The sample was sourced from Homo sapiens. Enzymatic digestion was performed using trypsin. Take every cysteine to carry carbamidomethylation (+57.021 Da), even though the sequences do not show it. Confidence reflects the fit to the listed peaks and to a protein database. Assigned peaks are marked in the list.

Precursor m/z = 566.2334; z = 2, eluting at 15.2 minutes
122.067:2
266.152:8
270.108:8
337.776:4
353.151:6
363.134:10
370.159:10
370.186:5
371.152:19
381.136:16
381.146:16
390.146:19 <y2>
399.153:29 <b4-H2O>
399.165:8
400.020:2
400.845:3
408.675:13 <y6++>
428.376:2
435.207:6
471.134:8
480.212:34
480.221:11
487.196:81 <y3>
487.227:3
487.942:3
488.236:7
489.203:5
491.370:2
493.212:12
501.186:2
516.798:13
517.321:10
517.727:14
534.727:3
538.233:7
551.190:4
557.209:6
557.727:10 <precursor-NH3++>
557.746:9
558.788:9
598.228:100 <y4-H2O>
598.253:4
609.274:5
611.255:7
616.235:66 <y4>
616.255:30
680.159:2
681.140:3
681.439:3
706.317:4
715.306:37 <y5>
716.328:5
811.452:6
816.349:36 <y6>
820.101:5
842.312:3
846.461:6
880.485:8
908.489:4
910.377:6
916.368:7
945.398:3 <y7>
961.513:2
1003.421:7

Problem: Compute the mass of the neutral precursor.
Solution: From (m/z − 1.00728) × 2 we get 1130.452 Da.

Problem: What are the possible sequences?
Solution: {"EGETVEPY[Phospho]K": "confident, 99%"}